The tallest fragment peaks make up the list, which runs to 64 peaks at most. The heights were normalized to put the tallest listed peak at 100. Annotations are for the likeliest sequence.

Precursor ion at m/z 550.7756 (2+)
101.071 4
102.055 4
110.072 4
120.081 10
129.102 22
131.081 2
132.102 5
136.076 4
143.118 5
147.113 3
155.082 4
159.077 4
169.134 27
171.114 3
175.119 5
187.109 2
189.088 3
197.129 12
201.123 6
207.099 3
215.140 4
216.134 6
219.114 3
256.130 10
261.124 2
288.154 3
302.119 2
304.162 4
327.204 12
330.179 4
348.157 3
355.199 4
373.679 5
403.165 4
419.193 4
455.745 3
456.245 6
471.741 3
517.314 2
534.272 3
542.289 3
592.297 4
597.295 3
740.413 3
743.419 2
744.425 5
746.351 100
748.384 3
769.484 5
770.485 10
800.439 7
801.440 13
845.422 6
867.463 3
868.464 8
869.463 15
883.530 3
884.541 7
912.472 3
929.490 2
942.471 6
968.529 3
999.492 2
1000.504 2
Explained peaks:
m/z 534.272: y4
m/z 746.351: y6
m/z 373.679: y6^2
m/z 845.422: y7
m/z 942.471: y8
m/z 471.741: y8^2
m/z 999.492: y9
m/z 159.077: b2
m/z 256.130: b3
m/z 355.199: b4
m/z 131.081: a2
m/z 327.204: a4
m/z 1000.504: y9+i
Match: TGPVPDRDLM
Certainty: firm
Elemental formula: C46H77N13O16S; Calculated mass: 1099.5332 Da; Mass error: +3.1 ppm; Explained intensity: 37%; Bonds covered: 5 of 9; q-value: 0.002; Precursor neutral mass: 1099.537 Da; Residues whose order the peaks leave open: P5-D6, R7-M10

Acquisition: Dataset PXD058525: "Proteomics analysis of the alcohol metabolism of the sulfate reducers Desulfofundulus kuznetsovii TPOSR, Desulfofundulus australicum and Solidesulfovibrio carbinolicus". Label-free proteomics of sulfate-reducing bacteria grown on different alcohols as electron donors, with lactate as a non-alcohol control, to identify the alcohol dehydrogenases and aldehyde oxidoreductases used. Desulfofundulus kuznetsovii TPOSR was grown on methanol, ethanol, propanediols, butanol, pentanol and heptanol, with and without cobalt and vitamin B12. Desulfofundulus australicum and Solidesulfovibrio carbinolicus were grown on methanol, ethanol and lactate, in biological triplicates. Sample details: organism: Desulfofundulus kuznetsovii; strain: TPOSR; material: cells; genotype: wild type; treatment: electron donor: lactate (control); dose: 20 mM; time: mid-exponential phase; setting: 55 °C. Cleavage enzyme: trypsin. Note that the data were acquired on Orbitrap Exploris 480 with HCD fragmentation.